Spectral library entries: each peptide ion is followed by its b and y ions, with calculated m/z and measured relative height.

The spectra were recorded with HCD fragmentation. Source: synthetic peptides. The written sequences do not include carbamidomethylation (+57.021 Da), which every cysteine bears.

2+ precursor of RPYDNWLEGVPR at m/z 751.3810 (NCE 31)
175.119=0.20 y1
272.172=0.40 y2
428.262=0.80 y4
532.251=1.00 b4
970.510=1.00 y8
1074.500=0.40 b8
1131.522=0.40 b9
1230.590=0.40 b10
1345.654=0.60 y11

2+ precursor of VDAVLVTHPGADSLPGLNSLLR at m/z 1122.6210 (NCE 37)
175.119=0.25 y1
215.103=0.17 b2
286.140=0.87 b3
288.203=0.09 y2
385.208=0.33 b4
498.292=0.28 b5
765.402=0.07 b16^2
773.920=0.09 y15^2
869.520=0.38 y8
982.604=0.13 y9
1069.636=0.51 y10
1184.663=0.07 y11
1312.722=0.16 y13
1409.775=1.00 y14
1546.834=0.09 y15
1647.881=0.20 y16
1746.950=0.12 y17

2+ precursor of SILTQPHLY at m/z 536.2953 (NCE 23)
182.081=0.05 y1
201.123=0.79 b2
295.165=0.01 y2
314.207=0.28 b3
379.695=0.02 y6^2
415.255=0.12 b4
432.224=0.04 y3
436.237=0.55 y7^2
445.758=0.02 b8^2
492.779=0.03 y8^2
529.277=0.54 y4
543.314=0.08 b5
657.336=0.16 y5
758.383=0.58 y6
871.467=1.00 y7

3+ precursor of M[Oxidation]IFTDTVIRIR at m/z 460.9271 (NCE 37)
175.119=0.40 y1
222.656=0.01 y3^2
261.127=0.05 b2
279.198=0.02 y4^2
288.203=0.12 y2
328.732=0.06 y5^2
379.256=1.00 y6^2
408.195=0.01 b3
436.769=0.19 y7^2
444.304=0.04 y3
487.293=0.47 y8^2
557.388=0.10 y4
560.827=0.74 y9^2
617.369=0.09 y10^2
656.457=0.04 y5
757.504=0.06 y6
872.531=0.05 y7
973.579=0.03 y8